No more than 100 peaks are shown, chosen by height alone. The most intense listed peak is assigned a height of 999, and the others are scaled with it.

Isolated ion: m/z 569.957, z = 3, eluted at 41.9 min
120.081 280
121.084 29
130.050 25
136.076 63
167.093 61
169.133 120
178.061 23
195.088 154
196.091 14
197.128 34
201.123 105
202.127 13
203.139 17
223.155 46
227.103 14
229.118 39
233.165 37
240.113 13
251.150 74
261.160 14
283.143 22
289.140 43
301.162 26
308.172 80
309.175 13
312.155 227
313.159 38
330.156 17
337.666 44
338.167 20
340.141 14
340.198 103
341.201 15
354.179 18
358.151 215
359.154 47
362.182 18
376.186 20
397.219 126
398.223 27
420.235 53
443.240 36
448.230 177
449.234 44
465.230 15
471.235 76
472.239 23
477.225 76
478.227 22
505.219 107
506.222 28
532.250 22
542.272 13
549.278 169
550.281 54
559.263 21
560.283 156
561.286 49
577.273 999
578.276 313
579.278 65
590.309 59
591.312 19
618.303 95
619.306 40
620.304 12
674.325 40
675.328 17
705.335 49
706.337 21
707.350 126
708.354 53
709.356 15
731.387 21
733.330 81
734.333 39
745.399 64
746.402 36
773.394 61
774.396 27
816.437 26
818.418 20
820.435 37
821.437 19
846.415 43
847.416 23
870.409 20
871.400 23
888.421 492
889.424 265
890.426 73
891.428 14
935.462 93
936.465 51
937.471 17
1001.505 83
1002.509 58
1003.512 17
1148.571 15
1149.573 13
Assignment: RGSFEPVDLFYGHIA
Certainty: 99%
Modifications: none
Calculated monoisotopic mass: 1706.8417 Da
Intensity explained: 88%
Source protein: Xylose isomerase (xylA2, L7VN56)
Position in protein: 345-359
Precursor neutral mass: 1706.849 Da
Cleavage: one end was not made by the enzyme
Order not shown by the fragments: R1-S3, I14-A15
Fragment assignments:
ion	m/z
y2	203.139
y3	340.198
y4	397.219
y5	560.283
y6	707.350
y6 2+	354.179
y7	820.435
y8	935.462
b3	301.162
b4	448.230
b5	577.273
b5 2+	289.140
b6	674.325
b6 2+	337.666
b7	773.394
b8	888.421
b9	1001.505
b10	1148.571
b5-H2O	559.263
b8-H2O	870.409
b8-NH3	871.400
a4	420.235
a5	549.278
a7	745.399
internal GH-CO	167.093
internal PV-CO	169.133
internal GH	195.088
internal PV	197.128
internal DL-CO	201.123
internal HI-CO	223.155
internal EP	227.103
internal DL	229.118
internal LF-CO	233.165
internal HI	251.150
internal LF	261.160
internal GHI	308.172
internal PVD	312.155
internal YGH	358.151
internal DLF	376.186
internal YGHI	471.235
internal FYGH	505.219
Imm-F	120.081
Imm-Y	136.076
Imm-F iso1	121.084
internal GH iso1	196.091
internal DL-CO iso1	202.127
internal GHI iso1	309.175
internal PVD iso1	313.159
b6 2+ iso1	338.167
y3 iso1	341.201
internal YGH iso1	359.154
y4 iso1	398.223
b4 iso1	449.234
internal YGHI iso1	472.239
internal FYGH iso1	506.222
a5 iso1	550.281
y5 iso1	561.286
b5 iso1	578.276
b5 iso2	579.278
b6 iso1	675.328
y6 iso1	708.354
y6 iso2	709.356
a7 iso1	746.402
b7 iso1	774.396
y7 iso1	821.437
b8 iso1	889.424
b8 iso2	890.426
b8 iso3	891.428
y8 iso1	936.465
y8 iso2	937.471
b9 iso1	1002.509
b9 iso2	1003.512
b10 iso1	1149.573

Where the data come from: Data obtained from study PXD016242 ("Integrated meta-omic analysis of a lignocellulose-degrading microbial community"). Recorded for this sample: organism: SEM1b microbial consortium (Ruminiclostridium thermocellum, Coprothermobacter proteolyticus, Methanothermobacter thermautotrophicus and others); material: cells from culture; medium: spruce cellulose medium; time: 38 h. The digestion used trypsin. Acquired on Q Exactive with HCD.